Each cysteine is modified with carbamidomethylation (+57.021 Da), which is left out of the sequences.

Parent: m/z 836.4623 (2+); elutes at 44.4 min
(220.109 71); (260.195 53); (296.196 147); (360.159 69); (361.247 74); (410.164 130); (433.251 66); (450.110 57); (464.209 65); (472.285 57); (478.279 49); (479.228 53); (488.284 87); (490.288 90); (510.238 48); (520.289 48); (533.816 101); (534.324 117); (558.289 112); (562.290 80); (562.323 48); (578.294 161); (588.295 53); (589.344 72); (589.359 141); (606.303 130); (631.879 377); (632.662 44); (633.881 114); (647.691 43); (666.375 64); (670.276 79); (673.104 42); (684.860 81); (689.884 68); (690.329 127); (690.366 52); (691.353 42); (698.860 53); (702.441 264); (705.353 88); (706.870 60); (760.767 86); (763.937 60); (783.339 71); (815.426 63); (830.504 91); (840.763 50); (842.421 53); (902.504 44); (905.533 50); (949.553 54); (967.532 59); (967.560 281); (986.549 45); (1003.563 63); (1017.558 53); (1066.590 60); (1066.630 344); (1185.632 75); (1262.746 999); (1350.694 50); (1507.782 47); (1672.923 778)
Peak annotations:
260.195,y2 +LK
361.247,y3 +T
490.288,y4 +E
589.359,y5 +V
702.441,y6 +L
830.504,y7 +Q
967.560,y8 +H
1066.630,y9 +V
533.816,y9^2
1262.746,y11 +PV
631.879,y11^2
410.164,b3 +FFD
606.303,b5 +PV
705.353,b6 +V
842.421,b7 +H
706.870,b12^2
472.285,y4-18
949.553,y8-18
1507.782,b13-18
578.294,a5
296.196,internal-PVV
360.159,internal-FDP
478.279,internal-VHQL
Interpretation: FFDPVVHQLVETLK - confident
Calculated monoisotopic mass: 1670.9032 Da
Error: +4.1 ppm
Backbone bonds with an ion: 9 of 13
Protein: TetR-family transcriptional regulator (CCNA_00337, A0A0H3C524)
Species: Caulobacter vibrioides
Order taken from the database: F1-D3, P4-V5, L13-K14

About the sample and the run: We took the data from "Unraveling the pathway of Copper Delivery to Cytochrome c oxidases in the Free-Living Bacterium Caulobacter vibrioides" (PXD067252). Species of origin: Caulobacter vibrioides NA1000. The study examines how Caulobacter vibrioides delivers copper to its aa3-type and cbb3-type cytochrome c oxidases, including the roles of the FixI ATPase, the PccA chaperone, CtaG and the outer membrane receptor TccA. Label-free proteomics compared whole-cell proteomes of wild type and Cu-trafficking or oxidase mutants, and of cells grown aerobically or microaerobically in PYE medium. Conditions of this sample: strain: NA1000; material: whole cells. Digestion was done with trypsin. What were the spectra measured on? timsTOF Pro.